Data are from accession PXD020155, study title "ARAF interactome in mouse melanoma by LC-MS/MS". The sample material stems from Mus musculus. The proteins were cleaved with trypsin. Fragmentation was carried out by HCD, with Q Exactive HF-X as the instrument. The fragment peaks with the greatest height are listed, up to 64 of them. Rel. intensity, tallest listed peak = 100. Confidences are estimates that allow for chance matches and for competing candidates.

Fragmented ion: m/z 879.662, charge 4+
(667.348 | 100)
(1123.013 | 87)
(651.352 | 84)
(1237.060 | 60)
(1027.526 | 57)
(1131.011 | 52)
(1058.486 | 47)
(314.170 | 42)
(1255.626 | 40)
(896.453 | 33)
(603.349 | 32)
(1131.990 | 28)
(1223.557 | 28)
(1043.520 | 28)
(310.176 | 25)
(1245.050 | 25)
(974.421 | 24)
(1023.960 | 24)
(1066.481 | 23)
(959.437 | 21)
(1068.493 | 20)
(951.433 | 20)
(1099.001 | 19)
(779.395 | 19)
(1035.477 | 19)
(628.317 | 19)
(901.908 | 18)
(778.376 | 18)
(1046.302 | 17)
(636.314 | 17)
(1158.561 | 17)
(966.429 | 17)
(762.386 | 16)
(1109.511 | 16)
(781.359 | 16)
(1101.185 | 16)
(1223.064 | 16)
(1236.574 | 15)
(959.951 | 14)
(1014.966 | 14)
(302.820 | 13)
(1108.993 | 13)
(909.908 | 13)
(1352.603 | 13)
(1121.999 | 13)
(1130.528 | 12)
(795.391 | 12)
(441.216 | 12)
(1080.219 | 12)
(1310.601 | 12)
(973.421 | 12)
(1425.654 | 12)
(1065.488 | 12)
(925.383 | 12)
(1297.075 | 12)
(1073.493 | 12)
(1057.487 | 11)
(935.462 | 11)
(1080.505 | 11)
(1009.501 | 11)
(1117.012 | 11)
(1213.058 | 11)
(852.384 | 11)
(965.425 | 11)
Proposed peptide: DVVVDLVCYRRNGHNEM(+15.99)DEPMFTQPLMYK
Estimated confidence: highly likely, 85%
Other contenders: something unlisted [less likely, 15%]
Backbone bonds with an ion: 10 of 28 | Organism: Mus musculus | Observed mass: 3514.619 Da | Residues the ladder does not order: D1-V2, V4-E16, M17-D18, F22-Q24, P25-L26, Y28-K29
Peak assignments:
(667.348 | 100) <n/a>
(1123.013 | 87) <n/a>
(651.352 | 84) <y5>
(1237.060 | 60) <n/a>
(1027.526 | 57) <y8>
(1131.011 | 52) <b19^2>
(1058.486 | 47) <n/a>
(314.170 | 42) <b3>
(1255.626 | 40) <y10>
(896.453 | 33) <n/a>
(603.349 | 32) <n/a>
(1131.990 | 28) <n/a>
(1223.557 | 28) <n/a>
(1043.520 | 28) <n/a>
(310.176 | 25) <y2>
(1245.050 | 25) <b21^2>
(974.421 | 24) <n/a>
(1023.960 | 24) <n/a>
(1066.481 | 23) <b18^2>
(959.437 | 21) <n/a>
(1068.493 | 20) <n/a>
(951.433 | 20) <n/a>
(1099.001 | 19) <n/a>
(779.395 | 19) <n/a>
(1035.477 | 19) <n/a>
(628.317 | 19) <y10^2>
(901.908 | 18) <n/a>
(778.376 | 18) <n/a>
(1046.302 | 17) <n/a>
(636.314 | 17) <n/a>
(1158.561 | 17) <y9>
(966.429 | 17) <n/a>
(762.386 | 16) <y6-17>
(1109.511 | 16) <n/a>
(781.359 | 16) <n/a>
(1101.185 | 16) <y27^3>
(1223.064 | 16) <n/a>
(1236.574 | 15) <n/a>
(959.951 | 14) <n/a>
(1014.966 | 14) <n/a>
(302.820 | 13) <n/a>
(1108.993 | 13) <n/a>
(909.908 | 13) <n/a>
(1352.603 | 13) <n/a>
(1121.999 | 13) <b19-18^2>
(1130.528 | 12) <n/a>
(795.391 | 12) <n/a>
(441.216 | 12) <y3>
(1080.219 | 12) <n/a>
(1310.601 | 12) <n/a>
(973.421 | 12) <n/a>
(1425.654 | 12) <n/a>
(1065.488 | 12) <n/a>
(925.383 | 12) <n/a>
(1297.075 | 12) <n/a>
(1073.493 | 12) <n/a>
(1057.487 | 11) <b18-18^2>
(935.462 | 11) <b16^2>
(1080.505 | 11) <n/a>
(1009.501 | 11) <y8-18>
(1117.012 | 11) <n/a>
(1213.058 | 11) <n/a>
(852.384 | 11) <n/a>
(965.425 | 11) <n/a>